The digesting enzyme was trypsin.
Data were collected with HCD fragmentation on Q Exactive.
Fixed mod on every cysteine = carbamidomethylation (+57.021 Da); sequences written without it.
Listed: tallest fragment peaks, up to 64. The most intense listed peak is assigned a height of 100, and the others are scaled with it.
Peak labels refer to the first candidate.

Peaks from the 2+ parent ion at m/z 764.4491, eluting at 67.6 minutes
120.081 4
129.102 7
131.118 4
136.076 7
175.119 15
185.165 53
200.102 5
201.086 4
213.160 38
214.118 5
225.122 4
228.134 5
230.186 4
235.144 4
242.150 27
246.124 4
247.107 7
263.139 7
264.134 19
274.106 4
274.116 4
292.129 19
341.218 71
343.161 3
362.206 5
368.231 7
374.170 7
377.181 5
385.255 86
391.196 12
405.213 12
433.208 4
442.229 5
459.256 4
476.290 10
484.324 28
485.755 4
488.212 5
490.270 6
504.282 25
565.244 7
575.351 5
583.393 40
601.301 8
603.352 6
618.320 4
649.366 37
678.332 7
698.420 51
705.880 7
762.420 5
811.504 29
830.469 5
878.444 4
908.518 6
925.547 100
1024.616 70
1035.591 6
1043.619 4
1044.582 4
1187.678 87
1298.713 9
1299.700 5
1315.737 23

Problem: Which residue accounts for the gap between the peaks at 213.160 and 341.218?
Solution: The interval measures 128.058 and matches glutamine (Q), residue mass 128.059.

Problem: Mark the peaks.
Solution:
- 136.076: immonium Y
- 175.119: y1
- 185.165: a2
- 213.160: b2
- 214.118: int(VN)
- 228.134: int(NL)
- 235.144: int(YV-28)
- 242.150: int(LQ)
- 263.139: int(YV)
- 264.134: int(QY-28)
- 292.129: int(QY)
- 341.218: b3
- 343.161: int(NLD)
- 368.231: y3-17
- 377.181: int(YVN)
- 385.255: y3
- 391.196: int(QYV)
- 405.213: int(LQY)
- 442.229: int(VNLD)
- 476.290: a4
- 484.324: y4
- 504.282: b4
- 575.351: a5
- 583.393: y5
- 603.352: b5
- 649.366: y11-18(2+)
- 698.420: y6
- 811.504: y7
- 908.518: y8-17
- 925.547: y8
- 1024.616: y9
- 1044.582: b9
- 1187.678: y10
- 1298.713: y11-17
- 1315.737: y11

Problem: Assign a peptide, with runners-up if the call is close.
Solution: VLQYVNLDVVPLR (prob. 0.99)

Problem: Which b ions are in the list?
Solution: b2, b3, b4, b5 and b9.

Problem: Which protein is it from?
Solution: Peptidase S1 domain-containing protein (PSYICH_LOCUS5028, A0A9P0G6S8), residues 158 to 170.

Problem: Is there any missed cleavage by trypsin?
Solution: No, none.